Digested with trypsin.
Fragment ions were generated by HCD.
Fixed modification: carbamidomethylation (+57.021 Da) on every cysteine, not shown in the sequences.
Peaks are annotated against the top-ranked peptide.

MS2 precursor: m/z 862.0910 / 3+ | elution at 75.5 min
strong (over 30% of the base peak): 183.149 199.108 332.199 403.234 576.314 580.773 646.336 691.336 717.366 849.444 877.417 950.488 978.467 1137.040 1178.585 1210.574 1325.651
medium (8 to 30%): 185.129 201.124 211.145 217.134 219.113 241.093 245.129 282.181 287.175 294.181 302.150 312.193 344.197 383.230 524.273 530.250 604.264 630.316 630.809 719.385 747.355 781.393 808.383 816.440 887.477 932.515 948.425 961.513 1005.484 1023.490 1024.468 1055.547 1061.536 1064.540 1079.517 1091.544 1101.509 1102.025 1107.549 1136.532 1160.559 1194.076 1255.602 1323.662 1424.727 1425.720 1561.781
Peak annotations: 576.31 = y6; 691.34 = y7 +D; 877.42 = y8 +W; 978.47 = y9 +T; 1091.54 = y10 +L; 1178.59 = y11 +S; 1325.65 = y12 +F; 1424.73 = y13 +V; 1561.78 = y14 +H; 781.39 = y14²⁺; 1101.51 = y19²⁺; 1137.04 = y20²⁺ +A; 199.11 = b2 +TP; 312.19 = b3 +I; 383.23 = b4 +A; 1023.49 = b9; 1160.56 = b10 +H; 580.77 = b10²⁺; 630.32 = b11²⁺ +V; 747.36 = b13²⁺ +FS; 344.20 = y3-NH3; 294.18 = b3-H2O; 1005.48 = b9-H2O; 183.15 = PI-CO internal; 185.13 = IA internal; 201.12 = SL internal; 211.15 = PI internal; 282.18 = PIA internal; 1425.72 = y13+i
Sequence: TPIANYFSEHVFSLTWDSGASVR (99%)
Modified residues: none
Matched intensity: 53%
Bonds covered: 12 of 22
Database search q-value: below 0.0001
Observed mass: 2583.251 Da
Order not fixed by the main ion series: T1-P2, N5-E9, S18-R23